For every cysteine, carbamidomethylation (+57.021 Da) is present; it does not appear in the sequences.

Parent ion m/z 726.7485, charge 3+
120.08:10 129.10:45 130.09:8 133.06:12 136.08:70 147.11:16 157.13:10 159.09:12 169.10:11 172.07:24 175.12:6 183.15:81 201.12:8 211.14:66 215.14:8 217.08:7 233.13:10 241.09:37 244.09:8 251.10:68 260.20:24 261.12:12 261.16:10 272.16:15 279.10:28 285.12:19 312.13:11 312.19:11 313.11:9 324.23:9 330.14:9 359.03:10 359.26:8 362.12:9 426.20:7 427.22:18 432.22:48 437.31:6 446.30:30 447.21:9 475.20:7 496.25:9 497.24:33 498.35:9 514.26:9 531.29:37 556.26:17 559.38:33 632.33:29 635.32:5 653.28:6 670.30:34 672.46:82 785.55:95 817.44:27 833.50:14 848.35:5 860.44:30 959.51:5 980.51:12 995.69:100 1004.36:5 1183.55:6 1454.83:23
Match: GNSALAPITDENPLIIISVLK (99%)
Elemental formula: C98H168N24O31
Theoretical neutral mass: 2177.2307 Da
Precursor error: -3.2 ppm
Explained intensity: 64%
Protein's organism: Trypanosoma brucei
Stretches of unproven order: G1-N2, S3-A4, L5-A6, P7-I8, T9-N12, P13-L14
Annotation:
147.11	y1
260.20	y2
359.26	y3
446.30	y4
559.38	y5
672.46	y6
785.55	y7
995.69	y9
498.35	y9^2
1454.83	y13
172.07	b2
330.14	b4
514.26	b6
1183.55	b12
129.10	y1-H2O
130.09	y1-NH3
215.14	y4-NH3^2
241.09	b3-H2O
312.13	b4-H2O
313.11	b4-NH3
426.20	b5-NH3
496.25	b6-H2O
497.24	b6-NH3
169.10	int. AP
183.15	int. PI-CO
201.12	int. IS
211.14	int. PI
217.08	int. TD
244.09	int. EN
272.16	int. SAL
312.19	int. PIT
324.23	int. PLI
427.22	int. PITD
437.31	int. PLII
556.26	int. PITDE
670.30	int. PITDEN

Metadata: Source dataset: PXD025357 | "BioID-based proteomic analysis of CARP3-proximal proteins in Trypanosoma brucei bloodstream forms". Species of origin: Trypanosoma brucei. The sample: material: cells; time: bloodstream form. The sample was digested using trypsin. Note that the instrument was Q Exactive. Peaks come from MaxQuant's processed lists, in which most multiply charged fragments are given as 1+.